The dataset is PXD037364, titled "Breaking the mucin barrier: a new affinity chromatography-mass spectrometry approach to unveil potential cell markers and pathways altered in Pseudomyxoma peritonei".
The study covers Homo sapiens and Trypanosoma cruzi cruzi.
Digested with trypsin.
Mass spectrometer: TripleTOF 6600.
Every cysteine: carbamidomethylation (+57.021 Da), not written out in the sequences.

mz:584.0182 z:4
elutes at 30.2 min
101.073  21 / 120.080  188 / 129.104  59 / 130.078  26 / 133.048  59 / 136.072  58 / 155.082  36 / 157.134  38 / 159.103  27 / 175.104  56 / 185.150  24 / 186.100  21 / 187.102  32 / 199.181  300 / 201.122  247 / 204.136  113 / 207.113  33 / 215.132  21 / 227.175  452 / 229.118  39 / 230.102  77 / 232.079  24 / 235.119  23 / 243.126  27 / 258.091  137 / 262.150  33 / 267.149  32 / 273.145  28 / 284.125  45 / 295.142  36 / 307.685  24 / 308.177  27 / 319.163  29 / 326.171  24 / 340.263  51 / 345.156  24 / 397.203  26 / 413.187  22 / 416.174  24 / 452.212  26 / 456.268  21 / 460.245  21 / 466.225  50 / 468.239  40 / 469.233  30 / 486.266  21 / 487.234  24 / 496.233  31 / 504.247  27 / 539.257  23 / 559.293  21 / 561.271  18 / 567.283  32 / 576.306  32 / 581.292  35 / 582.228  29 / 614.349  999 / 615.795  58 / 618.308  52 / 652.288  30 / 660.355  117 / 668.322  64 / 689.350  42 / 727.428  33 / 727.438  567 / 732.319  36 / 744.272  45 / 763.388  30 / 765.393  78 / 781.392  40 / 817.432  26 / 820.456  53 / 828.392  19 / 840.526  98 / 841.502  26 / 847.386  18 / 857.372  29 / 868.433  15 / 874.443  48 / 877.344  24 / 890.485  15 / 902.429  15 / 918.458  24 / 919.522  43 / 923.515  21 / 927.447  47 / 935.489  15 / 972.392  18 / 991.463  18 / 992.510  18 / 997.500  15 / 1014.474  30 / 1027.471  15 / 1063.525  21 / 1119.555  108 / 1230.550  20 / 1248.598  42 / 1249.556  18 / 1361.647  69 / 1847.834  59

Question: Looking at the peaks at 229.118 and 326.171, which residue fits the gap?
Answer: Subtraction gives 97.053, which matches the residue mass of proline (P) (97.053).

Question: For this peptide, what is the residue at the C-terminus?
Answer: K (lysine).

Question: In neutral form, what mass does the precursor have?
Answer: Neutral mass = 4 × (m/z − 1.00728) = 2332.044 Da.

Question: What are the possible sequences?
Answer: DLPCPGTCALEGGSHITTFDGK (secure, 99%)

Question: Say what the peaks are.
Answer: 120.08 -> imm(F), 201.12 -> a2+, 204.14 -> y2+, 229.12 -> b2+, 319.16 -> y3+, 326.17 -> b3+, 466.23 -> y4+, 567.28 -> y5+, 615.80 -> y12-H2O++, 668.32 -> y6+, 763.39 -> y7-H2O+, 847.39 -> y16++, 918.46 -> y8+, 972.39 -> b9+, 1119.56 -> y11+, 1230.55 -> y12-H2O+, 1248.60 -> y12+, 1361.65 -> y13+, 1847.83 -> y18+

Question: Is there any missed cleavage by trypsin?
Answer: None.

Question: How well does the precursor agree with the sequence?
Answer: With a calculated m/z of 584.0189, the error comes to -1.2 ppm.